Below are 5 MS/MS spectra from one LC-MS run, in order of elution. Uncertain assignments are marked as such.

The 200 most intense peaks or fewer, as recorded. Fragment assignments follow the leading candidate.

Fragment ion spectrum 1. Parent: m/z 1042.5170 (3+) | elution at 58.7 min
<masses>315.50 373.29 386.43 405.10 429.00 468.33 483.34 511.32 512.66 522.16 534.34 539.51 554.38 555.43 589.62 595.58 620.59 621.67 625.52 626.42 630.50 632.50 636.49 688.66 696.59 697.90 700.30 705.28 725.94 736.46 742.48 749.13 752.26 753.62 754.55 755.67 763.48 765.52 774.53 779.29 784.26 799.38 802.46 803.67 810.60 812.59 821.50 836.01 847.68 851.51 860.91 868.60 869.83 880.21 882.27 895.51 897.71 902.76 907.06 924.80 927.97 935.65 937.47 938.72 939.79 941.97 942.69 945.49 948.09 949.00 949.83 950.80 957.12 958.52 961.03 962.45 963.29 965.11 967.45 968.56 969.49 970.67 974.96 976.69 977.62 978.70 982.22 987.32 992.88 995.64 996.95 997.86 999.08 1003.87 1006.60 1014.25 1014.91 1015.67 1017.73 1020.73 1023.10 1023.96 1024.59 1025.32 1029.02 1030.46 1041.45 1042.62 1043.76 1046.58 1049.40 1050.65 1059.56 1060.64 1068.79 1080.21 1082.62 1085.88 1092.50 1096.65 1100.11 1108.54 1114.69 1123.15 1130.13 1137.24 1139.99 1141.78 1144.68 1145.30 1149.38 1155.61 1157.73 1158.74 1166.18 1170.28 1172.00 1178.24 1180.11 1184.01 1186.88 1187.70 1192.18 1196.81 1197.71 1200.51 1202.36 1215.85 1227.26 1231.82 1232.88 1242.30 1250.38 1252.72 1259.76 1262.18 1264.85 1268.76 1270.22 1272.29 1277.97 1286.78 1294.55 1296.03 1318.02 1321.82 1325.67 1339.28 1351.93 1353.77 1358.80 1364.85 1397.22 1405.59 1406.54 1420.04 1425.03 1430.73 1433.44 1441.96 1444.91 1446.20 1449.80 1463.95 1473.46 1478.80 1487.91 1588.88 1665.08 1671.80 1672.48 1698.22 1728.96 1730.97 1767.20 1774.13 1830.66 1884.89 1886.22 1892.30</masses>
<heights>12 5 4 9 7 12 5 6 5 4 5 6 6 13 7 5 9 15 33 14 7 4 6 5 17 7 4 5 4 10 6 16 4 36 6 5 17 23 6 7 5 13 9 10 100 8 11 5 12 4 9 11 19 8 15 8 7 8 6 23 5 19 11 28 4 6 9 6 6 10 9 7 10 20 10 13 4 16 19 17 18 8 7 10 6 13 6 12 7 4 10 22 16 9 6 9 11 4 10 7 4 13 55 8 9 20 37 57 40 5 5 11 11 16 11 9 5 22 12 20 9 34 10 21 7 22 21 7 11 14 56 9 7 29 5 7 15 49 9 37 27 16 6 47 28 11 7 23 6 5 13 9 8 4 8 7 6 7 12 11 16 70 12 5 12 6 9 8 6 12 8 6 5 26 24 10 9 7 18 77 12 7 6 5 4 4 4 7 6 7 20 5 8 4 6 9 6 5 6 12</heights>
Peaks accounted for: 315.50 y3 +APK, 386.43 y4 +A, 625.52 y7 +APA, 696.59 y8 +A, 753.62 y9 +G, 810.60 y10 +G, 938.72 y12 +GA, 1196.81 y14 +EE, 1774.13 y19, 937.47 y20^2+ +V, 1080.21 y23^2+ +N(deam)GN, 868.60 b7, 1082.62 b9 +VN(deam), 1030.46 b18^2+, 1123.15 b20^2+ +EG, 1158.74 b21^2+ +A, 1215.85 b23^2+ +GG, 1286.78 b25^2+ +AA, 1441.96 b29^2+, 1050.65 y13-NH3, 373.29 b3-NH3, 851.51 b7-NH3, 1178.24 b22-H2O^2+, 1242.30 b24-H2O^2+, 626.42 y7 M+1, 754.55 y9 M+1, 939.79 y12 M+1, 1197.71 y14 M+1
Rank 1: M(ox)KNYTITVN(deam)GNVYDVTVEEGAGGAAPAAAPK (confidence 45%) or M(ox)KNYTITVNGNVYDVTVEEGAGGAAPAAAPK at M+1 (confidence 30%) or M(ox)KNYTITVNGN(deam)VYDVTVEEGAGGAAPAAAPK (confidence 10%)
Either deamidation, or the instrument picked a heavier isotope.
Protein: Biotin-requiring enzyme (SAMN02745229_02301, A0A1M5ZIS0)

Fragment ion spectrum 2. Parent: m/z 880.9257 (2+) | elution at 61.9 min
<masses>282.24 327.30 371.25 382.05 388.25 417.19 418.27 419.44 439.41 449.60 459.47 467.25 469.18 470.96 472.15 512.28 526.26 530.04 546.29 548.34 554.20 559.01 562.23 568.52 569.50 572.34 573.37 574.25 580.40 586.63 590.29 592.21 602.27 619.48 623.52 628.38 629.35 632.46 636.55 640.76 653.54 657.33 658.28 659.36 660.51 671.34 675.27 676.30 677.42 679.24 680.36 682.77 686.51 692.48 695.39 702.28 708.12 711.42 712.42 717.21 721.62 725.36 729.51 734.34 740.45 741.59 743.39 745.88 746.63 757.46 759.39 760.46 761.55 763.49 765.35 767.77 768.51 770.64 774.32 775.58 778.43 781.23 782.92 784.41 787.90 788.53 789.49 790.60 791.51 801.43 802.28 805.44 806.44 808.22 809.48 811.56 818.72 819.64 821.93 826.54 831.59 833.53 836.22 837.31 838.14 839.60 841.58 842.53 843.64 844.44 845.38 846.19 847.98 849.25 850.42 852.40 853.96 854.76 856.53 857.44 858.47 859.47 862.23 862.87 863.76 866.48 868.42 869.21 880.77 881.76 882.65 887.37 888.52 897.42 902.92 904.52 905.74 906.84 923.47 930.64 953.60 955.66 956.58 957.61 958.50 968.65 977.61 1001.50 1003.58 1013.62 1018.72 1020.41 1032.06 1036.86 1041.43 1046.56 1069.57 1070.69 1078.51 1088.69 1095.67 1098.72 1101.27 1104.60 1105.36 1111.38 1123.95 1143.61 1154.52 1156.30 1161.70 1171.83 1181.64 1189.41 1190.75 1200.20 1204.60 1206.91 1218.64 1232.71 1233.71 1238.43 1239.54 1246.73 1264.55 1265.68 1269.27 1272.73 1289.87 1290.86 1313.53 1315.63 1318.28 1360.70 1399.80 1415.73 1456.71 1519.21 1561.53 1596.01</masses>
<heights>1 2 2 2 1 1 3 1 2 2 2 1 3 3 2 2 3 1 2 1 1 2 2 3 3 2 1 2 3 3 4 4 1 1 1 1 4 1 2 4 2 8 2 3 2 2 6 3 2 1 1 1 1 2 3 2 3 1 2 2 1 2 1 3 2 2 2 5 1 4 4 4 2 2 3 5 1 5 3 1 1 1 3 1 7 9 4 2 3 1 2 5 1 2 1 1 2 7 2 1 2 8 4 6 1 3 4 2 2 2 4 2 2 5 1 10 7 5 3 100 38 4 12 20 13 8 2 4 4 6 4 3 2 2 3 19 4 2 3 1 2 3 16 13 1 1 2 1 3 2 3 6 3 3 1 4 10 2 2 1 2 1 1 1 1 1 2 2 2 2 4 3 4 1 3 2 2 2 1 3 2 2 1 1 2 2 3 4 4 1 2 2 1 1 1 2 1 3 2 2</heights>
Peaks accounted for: 418.27 y4, 590.29 y6 +GD, 857.44 y9 +PGL, 956.58 y10 +V, 1069.57 y11 +I, 1232.71 y12 +Y, 805.44 b7, 904.52 b8 +V, 572.34 y6-H2O, 512.28 b5-NH3, 675.27 b6-NH3, 788.53 b7-NH3, 887.37 b8-NH3, 1154.52 b11-NH3, 419.44 y4 M+1, 573.37 y6-H2O M+1, 676.30 b6-NH3 M+1, 789.49 b7-NH3 M+1, 806.44 b7 M+1, 858.47 y9 M+1, 888.52 b8-NH3 M+1, 1070.69 y11 M+1, 1233.71 y12 M+1
Rank 1: LNEN(deam)GYIVPGLGDAGDR (confidence 50%) or LN(deam)ENGYIVPGLGDAGDR (confidence 40%)
These differ only in where the modification sits.

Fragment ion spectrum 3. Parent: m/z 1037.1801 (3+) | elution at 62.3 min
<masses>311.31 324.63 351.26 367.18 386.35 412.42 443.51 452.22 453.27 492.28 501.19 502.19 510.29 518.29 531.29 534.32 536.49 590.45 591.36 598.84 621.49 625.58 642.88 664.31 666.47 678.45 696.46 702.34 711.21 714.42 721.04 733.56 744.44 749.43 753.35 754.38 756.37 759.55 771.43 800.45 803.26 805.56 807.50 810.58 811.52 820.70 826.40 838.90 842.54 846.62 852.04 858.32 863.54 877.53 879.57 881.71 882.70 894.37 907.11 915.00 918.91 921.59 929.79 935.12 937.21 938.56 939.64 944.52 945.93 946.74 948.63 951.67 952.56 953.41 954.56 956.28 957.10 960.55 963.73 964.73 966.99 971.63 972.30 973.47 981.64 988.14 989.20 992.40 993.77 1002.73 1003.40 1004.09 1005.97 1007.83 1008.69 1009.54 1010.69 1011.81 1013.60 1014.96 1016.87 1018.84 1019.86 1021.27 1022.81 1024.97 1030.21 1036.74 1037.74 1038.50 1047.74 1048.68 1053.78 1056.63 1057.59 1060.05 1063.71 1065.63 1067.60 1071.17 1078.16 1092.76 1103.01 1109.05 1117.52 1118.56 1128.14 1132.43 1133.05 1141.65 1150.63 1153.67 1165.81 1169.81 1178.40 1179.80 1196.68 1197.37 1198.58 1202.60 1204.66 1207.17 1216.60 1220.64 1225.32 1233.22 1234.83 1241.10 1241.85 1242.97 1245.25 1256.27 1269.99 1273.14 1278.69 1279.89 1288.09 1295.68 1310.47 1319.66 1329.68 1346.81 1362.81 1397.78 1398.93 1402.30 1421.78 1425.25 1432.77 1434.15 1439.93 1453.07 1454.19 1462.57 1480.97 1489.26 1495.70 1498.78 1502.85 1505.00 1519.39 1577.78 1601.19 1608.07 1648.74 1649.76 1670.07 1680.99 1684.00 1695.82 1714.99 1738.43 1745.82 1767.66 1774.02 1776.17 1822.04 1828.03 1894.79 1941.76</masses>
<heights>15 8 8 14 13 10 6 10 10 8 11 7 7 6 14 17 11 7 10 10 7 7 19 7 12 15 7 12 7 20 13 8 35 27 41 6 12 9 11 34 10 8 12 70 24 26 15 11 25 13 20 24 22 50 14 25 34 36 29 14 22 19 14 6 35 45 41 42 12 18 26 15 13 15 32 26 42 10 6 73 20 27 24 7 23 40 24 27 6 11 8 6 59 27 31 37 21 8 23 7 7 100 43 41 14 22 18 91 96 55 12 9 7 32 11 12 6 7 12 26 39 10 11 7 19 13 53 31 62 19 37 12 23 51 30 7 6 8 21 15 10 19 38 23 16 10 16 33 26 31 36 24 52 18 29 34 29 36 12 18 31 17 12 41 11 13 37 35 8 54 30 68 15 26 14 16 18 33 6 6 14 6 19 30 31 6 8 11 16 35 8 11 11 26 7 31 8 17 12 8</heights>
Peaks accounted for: 386.35 y4, 625.58 y7 +APA, 696.46 y8 +A, 753.35 y9 +G, 810.58 y10 +G, 881.71 y11 +A, 938.56 y12 +G, 1067.60 y13 +E, 1196.68 y14 +E, 1295.68 y15 +V, 1495.70 y17 +VT, 1774.02 y19 +YD, 937.21 y20^2+ +V, 1022.81 y22^2+ +GN, 1425.25 y29^2+, 1489.26 y30^2+ +K, 951.67 b8, 1065.63 b9 +N, 1498.78 b13, 807.50 b14^2+ +D, 957.10 b17^2+ +VTV, 1207.17 b23^2+, 1242.97 b24^2+ +A, 1397.78 b28^2+, 678.45 y8-H2O, 863.54 y11-H2O, 754.38 y9 M+1, 811.52 y10 M+1
Rank 1: MKNYTITVNGNVYDVTVEEGAGGAAPAAAPK at M+1 (confidence 45%) or MKNYTITVN(deam)GNVYDVTVEEGAGGAAPAAAPK (confidence 40%) or MKNYTITVNGN(deam)VYDVTVEEGAGGAAPAAAPK (confidence 10%) or MKN(deam)YTITVNGNVYDVTVEEGAGGAAPAAAPK (confidence 5%)
Either deamidation, or the instrument picked a heavier isotope.
Protein: Biotin-requiring enzyme (SAMN02745229_02301, A0A1M5ZIS0)

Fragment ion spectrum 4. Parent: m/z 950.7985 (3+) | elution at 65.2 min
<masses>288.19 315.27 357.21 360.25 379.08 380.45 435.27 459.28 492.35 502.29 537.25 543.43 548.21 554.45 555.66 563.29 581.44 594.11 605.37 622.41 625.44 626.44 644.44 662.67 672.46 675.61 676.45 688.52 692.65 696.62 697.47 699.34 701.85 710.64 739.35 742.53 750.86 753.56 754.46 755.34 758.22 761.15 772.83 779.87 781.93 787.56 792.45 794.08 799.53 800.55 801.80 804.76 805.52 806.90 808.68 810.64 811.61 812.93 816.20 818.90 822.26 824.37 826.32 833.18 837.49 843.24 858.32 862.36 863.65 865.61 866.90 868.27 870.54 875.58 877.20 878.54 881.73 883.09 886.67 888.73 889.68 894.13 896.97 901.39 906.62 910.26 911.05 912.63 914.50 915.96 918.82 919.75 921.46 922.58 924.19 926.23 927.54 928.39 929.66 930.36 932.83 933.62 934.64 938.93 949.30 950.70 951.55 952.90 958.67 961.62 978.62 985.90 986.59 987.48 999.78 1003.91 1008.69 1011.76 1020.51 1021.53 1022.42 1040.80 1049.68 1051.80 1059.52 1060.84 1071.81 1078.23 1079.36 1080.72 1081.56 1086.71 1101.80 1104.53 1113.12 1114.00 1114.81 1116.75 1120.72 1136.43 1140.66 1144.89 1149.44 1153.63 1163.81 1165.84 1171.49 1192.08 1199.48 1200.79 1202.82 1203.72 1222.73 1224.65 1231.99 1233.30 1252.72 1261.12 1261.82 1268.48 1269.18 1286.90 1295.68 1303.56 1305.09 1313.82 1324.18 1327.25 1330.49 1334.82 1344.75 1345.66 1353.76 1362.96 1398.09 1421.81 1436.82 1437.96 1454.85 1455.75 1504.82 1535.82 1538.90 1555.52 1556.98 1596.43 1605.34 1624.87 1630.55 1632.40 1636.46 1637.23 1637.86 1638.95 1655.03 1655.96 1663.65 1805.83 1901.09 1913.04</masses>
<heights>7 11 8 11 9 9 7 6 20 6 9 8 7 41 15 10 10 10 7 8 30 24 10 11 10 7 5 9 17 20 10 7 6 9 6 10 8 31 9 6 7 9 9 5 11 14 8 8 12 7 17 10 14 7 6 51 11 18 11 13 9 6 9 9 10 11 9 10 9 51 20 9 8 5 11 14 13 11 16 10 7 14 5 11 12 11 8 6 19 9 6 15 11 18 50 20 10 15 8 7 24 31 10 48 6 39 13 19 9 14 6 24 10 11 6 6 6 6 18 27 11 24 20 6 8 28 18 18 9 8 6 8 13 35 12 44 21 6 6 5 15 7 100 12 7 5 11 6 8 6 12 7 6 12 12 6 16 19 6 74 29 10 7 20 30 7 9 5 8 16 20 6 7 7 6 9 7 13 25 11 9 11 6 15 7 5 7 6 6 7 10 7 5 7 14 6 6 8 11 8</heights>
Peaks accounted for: 315.27 y3 +APK, 554.45 y6 +PAA, 625.44 y7 +A, 696.62 y8 +A, 753.56 y9 +G, 810.64 y10 +G, 881.73 y11 +A, 492.35 b4, 978.62 b9, 1454.85 b13, 1913.04 b17, 1078.23 b21^2+, 1114.00 b22^2+ +A, 1149.44 b23^2+ +A, 1233.30 b25^2+ +PA, 1268.48 b26^2+ +A, 863.65 y11-H2O, 1120.72 y24-H2O^2+, 1222.73 b11-H2O, 1436.82 b13-H2O, 1637.86 b15-NH3, 1040.80 b20-H2O^2+, 1104.53 b22-H2O^2+, 697.47 y8 M+1, 754.46 y9 M+1, 811.61 y10 M+1, 1455.75 b13 M+1
Rank 1: NYTITVN(deam)GNVYDVTVEEGAGGAAPAAAPK (confidence 65%) or N(deam)YTITVNGNVYDVTVEEGAGGAAPAAAPK (confidence 30%)
These differ only in where the modification sits.
Protein: Biotin-requiring enzyme (SAMN02745229_02301, A0A1M5ZIS0)

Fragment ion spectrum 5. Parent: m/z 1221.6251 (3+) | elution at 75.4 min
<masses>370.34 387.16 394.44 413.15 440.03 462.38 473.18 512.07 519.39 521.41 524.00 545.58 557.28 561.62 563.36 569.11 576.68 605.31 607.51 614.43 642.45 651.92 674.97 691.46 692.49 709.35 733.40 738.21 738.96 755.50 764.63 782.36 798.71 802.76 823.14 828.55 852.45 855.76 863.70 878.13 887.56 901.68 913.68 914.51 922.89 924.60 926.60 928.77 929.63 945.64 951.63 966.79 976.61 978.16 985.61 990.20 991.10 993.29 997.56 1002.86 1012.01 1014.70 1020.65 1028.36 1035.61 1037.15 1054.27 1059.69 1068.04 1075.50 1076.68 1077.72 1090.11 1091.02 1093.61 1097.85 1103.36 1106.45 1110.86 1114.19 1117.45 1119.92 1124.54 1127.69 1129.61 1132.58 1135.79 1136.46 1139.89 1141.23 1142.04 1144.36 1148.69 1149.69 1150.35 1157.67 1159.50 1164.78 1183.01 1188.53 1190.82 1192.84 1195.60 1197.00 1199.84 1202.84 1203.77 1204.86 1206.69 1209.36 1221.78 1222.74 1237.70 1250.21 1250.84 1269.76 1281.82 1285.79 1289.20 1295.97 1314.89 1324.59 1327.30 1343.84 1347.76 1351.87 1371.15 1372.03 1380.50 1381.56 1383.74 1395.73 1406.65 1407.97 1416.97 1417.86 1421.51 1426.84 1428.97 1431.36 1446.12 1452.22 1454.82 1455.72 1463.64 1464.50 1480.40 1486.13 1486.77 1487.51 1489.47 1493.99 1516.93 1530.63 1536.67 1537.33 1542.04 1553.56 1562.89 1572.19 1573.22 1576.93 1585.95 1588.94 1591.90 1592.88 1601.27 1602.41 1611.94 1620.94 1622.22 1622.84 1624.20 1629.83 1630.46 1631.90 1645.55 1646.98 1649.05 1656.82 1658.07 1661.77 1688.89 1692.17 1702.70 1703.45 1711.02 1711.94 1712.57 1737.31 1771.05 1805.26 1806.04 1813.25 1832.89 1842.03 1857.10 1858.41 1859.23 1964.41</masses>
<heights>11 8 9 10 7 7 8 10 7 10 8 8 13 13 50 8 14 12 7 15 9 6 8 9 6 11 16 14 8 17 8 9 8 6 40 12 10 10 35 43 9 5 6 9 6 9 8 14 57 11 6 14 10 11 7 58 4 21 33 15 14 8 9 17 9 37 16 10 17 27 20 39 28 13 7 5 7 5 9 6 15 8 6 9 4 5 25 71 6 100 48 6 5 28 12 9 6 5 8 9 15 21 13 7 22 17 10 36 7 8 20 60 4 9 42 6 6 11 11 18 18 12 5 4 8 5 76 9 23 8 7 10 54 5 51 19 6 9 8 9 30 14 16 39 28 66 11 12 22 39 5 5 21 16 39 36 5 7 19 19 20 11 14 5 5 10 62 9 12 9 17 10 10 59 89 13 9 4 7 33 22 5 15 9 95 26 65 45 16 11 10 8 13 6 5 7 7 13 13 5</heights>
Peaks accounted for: 563.36 y5, 691.46 y6 +K, 651.92 y13^2+, 1416.97 y15 +GG, 823.14 y17^2+ +ID, 1857.10 y19 +PD, 993.29 y20^2+ +K, 1149.69 y23^2+ +LLS, 1371.15 y28^2+, 1406.65 y29^2+ +A, 1463.64 y30^2+ +N, 1601.27 y33^2+ +GSM, 1629.83 y34^2+ +G, 1711.02 y35^2+ +Y, 1141.23 y35^3+, 462.38 b4, 519.39 b5 +G, 1806.04 b18, 1656.82 b34^2+, 387.16 b3-H2O, 1075.50 b11-H2O, 1417.86 y15 M+1
Rank 1: IQYGGSMNAGNAAELLSKPDIDGGLIGGASLKPDFGK at M+1 (confidence 45%) or IQYGGSMNAGN(deam)AAELLSKPDIDGGLIGGASLKPDFGK (confidence 40%) or IQYGGSMN(deam)AGNAAELLSKPDIDGGLIGGASLKPDFGK (confidence 5%)
Either deamidation, or the instrument picked a heavier isotope.
Protein: Triosephosphate isomerase (tpiA, A0A1M6EEZ5)

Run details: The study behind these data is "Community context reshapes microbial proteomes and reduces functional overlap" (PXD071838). The digestion used trypsin. Precursors were fragmented using CID. The fragment scans are low resolution (about ±0.5 m/z).